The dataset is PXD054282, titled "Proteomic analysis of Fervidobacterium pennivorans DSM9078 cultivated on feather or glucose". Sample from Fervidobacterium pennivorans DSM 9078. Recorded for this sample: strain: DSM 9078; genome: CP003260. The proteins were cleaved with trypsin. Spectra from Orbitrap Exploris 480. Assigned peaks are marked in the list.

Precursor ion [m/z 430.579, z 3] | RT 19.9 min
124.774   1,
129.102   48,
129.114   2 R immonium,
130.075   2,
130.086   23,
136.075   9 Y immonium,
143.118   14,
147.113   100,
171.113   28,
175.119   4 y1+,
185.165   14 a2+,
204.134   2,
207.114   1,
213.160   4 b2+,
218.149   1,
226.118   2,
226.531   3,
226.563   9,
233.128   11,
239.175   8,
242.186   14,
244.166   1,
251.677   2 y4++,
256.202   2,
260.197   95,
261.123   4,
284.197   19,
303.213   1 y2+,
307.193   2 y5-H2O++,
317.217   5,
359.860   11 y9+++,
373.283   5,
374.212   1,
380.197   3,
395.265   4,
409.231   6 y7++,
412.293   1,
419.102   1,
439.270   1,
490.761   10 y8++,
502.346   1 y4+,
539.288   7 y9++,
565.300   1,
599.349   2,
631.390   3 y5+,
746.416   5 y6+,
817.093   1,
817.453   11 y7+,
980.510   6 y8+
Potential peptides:
* LVPYADEAKKR - 0.99
Molecular formula: C58H96N16O17
Monoisotopic mass: 1288.7139 Da
Share of listed intensity explained: 19%
Bond coverage: 8 of 10
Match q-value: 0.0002
From protein: Aminotransferase (Ferpe_1560, H9UDN4)
Protein positions: 20-30
Species: Fervidobacterium pennivorans
Observed mass: 1288.715 Da
Stretches of unproven order: L1-V2, A8-K9